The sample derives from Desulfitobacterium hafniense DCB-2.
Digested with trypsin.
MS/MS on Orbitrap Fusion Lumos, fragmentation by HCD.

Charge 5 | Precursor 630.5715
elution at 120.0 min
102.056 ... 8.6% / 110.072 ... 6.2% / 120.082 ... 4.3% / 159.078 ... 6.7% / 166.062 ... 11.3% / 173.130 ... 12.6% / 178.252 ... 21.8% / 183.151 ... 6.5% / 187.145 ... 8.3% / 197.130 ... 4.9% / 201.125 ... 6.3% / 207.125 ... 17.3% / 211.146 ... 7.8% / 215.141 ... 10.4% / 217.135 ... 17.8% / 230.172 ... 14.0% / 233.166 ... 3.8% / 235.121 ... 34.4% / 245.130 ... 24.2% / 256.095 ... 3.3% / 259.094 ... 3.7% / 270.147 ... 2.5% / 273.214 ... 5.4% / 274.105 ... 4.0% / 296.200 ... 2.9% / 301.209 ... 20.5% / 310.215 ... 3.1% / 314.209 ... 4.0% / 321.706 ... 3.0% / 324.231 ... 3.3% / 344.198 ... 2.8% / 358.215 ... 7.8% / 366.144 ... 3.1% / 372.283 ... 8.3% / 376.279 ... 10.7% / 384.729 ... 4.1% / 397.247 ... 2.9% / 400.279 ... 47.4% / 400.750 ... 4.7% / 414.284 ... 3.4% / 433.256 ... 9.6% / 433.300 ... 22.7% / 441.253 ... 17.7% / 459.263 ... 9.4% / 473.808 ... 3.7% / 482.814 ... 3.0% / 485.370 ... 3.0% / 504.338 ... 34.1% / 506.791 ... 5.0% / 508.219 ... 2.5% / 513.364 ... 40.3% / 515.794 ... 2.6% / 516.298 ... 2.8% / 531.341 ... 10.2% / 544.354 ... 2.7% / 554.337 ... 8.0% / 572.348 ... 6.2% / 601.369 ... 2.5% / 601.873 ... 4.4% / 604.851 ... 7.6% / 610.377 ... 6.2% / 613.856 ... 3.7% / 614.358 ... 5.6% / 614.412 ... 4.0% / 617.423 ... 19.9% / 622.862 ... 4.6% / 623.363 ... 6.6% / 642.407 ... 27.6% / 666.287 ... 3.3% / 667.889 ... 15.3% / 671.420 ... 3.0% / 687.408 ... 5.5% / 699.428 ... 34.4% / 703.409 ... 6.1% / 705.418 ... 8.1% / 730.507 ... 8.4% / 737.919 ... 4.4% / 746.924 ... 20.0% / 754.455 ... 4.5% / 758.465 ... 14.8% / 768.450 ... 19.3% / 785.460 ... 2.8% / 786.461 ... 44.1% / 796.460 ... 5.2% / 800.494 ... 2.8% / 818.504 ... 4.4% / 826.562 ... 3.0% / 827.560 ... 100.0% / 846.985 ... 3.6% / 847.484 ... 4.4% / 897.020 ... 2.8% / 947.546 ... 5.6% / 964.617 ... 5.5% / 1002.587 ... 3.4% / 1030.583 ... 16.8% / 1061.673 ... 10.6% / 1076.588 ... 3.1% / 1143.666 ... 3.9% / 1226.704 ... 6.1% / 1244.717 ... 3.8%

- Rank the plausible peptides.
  {"(tmt)-AVIEGSPFITLVTVSADGTPHPIIAGK(tmt)": 0.99}

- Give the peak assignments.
  827.560: y6; 400.279: b2; 786.461: b6; 513.364: b3; 235.121: int(PH); 699.428: b5; 504.338: y3; 642.407: b4; 245.130: int(PF); 433.300: y2; 301.209: b1; 746.924: y13(2+); 617.423: y4; 768.450: b6-H2O; 217.135: int(PF-CO); 207.125: int(PH-CO); 1030.583: b8; 667.889: y11(2+); 758.465: a6; 230.172: intact tag; 173.130: int(VT-CO); 376.279: y1; 1061.673: y8; 215.141: int(IT); 531.341: y8(2+); 459.263: int(PFIT); 102.056: imm(E); 730.507: y5; 187.145: int(IT-CO); 372.283: a2; 211.146: int(PI); 358.215: int(PFI); 159.078: int(SA); 183.151: int(PI-CO); 201.125: int(VT); 110.072: imm(H); 610.377: y10(2+); 572.348: int(PFITL); 1226.704: b10-H2O; 703.409: y12(2+); 964.617: y7; 273.214: a1; 796.460: y14(2+); 197.130: int(IT-H2O); 737.919: y13-H2O(2+); 847.484: y15(2+) M+1; 120.082: imm(F); 614.412: a4; 314.209: int(TLV); 274.105: int(EGS); 1143.666: b9; 1244.717: b10; 846.985: y15(2+); 414.284: y6(2+); 1002.587: a8; 256.095: int(EGS-H2O); 324.231: int(PII); 671.420: int(PFITLV); 482.814: y7(2+); 485.370: a3; 296.200: int(TLV-H2O); 601.369: y10-H2O(2+)

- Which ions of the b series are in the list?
  b1, b2, b3, b4, b5, b6, b8, b9 and b10.

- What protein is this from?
  Pyridoxamine 5'-phosphate oxidase-related FMN-binding (Dhaf_0013, B8FXX7), residues 9 to 35.